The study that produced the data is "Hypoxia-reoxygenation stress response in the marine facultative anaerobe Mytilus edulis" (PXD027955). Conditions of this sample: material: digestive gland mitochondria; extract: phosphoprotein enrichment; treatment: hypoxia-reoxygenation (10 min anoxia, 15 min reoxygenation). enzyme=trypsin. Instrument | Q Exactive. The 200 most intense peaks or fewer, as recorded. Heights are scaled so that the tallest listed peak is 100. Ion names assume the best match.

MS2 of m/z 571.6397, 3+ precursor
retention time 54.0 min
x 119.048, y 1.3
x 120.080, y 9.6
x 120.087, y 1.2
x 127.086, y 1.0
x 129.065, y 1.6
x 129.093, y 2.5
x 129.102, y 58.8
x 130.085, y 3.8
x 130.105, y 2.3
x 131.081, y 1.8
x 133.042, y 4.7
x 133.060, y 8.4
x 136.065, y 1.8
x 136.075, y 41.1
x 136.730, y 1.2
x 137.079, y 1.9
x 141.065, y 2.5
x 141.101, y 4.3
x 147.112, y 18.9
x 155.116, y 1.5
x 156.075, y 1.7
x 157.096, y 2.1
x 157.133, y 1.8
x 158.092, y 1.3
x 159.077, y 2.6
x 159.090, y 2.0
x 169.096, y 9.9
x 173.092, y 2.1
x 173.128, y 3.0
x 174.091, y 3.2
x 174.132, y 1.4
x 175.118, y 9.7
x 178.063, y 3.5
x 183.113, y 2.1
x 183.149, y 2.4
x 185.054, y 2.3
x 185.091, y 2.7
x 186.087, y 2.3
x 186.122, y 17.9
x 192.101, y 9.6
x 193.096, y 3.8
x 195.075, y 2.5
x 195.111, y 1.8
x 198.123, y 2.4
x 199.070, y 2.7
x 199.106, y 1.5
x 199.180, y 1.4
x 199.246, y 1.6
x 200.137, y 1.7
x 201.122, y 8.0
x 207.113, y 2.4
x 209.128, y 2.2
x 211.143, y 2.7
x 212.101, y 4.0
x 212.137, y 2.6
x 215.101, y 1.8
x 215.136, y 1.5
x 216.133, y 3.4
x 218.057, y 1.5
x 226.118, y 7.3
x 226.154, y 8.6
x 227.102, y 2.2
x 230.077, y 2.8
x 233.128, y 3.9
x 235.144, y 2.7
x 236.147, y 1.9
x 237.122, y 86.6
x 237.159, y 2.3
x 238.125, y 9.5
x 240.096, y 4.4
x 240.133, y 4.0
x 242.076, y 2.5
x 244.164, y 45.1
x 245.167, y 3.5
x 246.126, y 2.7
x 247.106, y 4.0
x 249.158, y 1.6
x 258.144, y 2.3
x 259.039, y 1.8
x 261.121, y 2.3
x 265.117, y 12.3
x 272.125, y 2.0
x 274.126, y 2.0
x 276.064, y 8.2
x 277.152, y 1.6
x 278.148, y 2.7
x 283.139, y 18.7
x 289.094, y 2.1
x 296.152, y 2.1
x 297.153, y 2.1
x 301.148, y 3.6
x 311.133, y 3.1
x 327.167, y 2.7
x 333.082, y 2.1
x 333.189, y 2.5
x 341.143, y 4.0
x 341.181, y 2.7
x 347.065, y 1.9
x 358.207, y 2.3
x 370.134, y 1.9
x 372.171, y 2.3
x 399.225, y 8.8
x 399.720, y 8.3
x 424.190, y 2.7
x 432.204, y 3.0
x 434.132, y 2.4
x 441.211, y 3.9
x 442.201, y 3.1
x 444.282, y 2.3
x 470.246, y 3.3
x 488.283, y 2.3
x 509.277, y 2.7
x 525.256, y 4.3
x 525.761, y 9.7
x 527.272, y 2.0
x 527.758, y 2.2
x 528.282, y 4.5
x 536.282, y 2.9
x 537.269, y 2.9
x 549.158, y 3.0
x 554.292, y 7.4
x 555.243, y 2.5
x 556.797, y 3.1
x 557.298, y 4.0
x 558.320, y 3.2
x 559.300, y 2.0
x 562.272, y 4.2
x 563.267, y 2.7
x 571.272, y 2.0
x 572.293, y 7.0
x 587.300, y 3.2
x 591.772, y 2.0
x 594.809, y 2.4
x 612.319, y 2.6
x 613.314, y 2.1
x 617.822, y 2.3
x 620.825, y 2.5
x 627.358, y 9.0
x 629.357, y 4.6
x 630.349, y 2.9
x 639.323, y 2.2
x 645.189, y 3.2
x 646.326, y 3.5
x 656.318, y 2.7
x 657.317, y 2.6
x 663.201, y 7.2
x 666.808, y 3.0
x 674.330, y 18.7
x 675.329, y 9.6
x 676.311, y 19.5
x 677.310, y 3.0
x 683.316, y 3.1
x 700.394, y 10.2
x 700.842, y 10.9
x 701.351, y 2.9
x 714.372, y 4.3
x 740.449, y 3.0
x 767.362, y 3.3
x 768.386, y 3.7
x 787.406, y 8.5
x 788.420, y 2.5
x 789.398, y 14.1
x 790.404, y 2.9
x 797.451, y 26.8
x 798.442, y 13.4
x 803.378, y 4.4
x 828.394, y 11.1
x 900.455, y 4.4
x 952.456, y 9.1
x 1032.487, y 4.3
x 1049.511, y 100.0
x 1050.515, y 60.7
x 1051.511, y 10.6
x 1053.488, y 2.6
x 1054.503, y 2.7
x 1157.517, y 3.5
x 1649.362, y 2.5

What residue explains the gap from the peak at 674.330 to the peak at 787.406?
The two peaks differ by 113.076; this matches leucine or isoleucine (L/I), residue mass 113.084.

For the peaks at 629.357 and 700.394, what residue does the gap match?
A gap of 71.037 fits alanine (A), residue mass 71.037.

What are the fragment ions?
129.102 = y1-H2O, 130.085 = y1-NH3, 130.105 = y1-H2O 13C, 147.112 = y1, 173.128 = a2, 183.113 = b2-H2O, 201.122 = b2, 226.154 = y2-H2O, 244.164 = y2, 245.167 = y2 13C, 399.225 = y8++, 444.282 = y4, 527.272 = b5-H2O, 558.320 = y5, 629.357 = y6, 656.318 = b6-H2O, 674.330 = b6, 675.329 = b6 13C, 700.394 = y7, 787.406 = b7, 797.451 = y8

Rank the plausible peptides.
ISSKEEIEPAANSLPK (prob. 99%)